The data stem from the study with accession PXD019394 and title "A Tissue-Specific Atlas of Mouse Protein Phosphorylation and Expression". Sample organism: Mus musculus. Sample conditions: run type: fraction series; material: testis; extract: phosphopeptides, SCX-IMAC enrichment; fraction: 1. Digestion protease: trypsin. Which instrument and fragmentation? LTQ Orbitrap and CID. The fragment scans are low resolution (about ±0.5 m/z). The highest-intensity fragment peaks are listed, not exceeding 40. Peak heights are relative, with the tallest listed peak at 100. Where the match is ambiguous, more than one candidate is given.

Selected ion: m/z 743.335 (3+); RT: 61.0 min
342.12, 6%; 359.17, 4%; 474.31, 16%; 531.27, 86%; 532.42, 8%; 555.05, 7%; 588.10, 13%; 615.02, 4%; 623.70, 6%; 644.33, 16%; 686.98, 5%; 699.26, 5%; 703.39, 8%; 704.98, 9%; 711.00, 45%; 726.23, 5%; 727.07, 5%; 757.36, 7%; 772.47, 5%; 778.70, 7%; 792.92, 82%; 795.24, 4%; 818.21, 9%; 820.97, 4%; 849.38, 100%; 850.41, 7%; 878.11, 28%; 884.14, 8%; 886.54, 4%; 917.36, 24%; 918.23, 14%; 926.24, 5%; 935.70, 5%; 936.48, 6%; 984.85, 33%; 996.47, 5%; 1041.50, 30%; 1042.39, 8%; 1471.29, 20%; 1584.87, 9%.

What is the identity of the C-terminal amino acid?
Lysine [K].

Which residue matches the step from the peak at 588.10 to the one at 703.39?
For a gap of 115.29, the match is aspartate (D), with residue mass 115.03.

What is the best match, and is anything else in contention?
#1 PEDFVDDVS[+79.9663]EEELLGDVLK - 99%

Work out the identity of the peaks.
b3 (342.12), y3 (359.17), y4 (474.31), y5 (531.27), y5 isotope (532.42), b5 (588.10), y6 (644.33), b6 (703.39), precursor-H3PO4³⁺ (711.00), y7 (757.36), b13²⁺ (792.92), b7 (818.21), y14²⁺ (820.97), b14²⁺ (849.38), b15²⁺ (878.11), b8 (917.36), b8 isotope (918.23), b16-H2O²⁺ (926.24), b17²⁺ (984.85), b18²⁺ (1041.50), b12 (1471.29)

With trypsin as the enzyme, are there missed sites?
Missed sites: 0.